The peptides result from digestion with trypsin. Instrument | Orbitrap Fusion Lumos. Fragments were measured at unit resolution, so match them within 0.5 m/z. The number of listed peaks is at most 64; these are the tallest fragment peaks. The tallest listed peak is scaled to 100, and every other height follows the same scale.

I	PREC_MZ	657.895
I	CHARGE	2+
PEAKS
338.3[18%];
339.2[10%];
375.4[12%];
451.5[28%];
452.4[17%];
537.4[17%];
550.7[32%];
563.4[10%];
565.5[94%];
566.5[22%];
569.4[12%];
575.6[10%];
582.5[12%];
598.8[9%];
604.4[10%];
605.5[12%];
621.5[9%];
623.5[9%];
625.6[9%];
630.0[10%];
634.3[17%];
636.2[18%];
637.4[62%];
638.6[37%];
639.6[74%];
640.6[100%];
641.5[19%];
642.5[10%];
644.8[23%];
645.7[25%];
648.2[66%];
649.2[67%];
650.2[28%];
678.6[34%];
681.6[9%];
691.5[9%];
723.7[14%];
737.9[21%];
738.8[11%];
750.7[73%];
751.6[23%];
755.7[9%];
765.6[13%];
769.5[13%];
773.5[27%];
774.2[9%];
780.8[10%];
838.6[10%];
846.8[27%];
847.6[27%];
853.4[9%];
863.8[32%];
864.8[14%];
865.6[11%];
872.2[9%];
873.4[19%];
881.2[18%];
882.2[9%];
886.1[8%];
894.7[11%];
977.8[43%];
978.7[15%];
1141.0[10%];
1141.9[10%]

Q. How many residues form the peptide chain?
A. It has 11 residues.

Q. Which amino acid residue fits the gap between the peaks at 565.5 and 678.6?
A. For a gap of 113.1, the match is leucine or isoleucine (L/I), with residue mass 113.1.

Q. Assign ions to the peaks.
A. 451.5 (y3 +IYR) | 550.7 (y4 +V) | 637.4 (y5 +S) | 750.7 (y6 +L) | 863.8 (y7 +I) | 977.8 (y8 +N) | 565.5 (b5) | 678.6 (b6 +L) | 765.6 (b7 +S) | 1141.0 (b10 +VIY) | 847.6 (b8-NH3) | 338.3 (y2 or b3) | 649.2 (prec-H2O++) | 566.5 (b5 13C) | 751.6 (y6 13C) | 978.7 (y8 13C)

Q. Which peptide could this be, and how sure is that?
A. (-17.03)-QLLNILSVIYR (0.99)

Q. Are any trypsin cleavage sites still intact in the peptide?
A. None were missed.

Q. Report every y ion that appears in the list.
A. y3, y4, y5, y6, y7 and y8.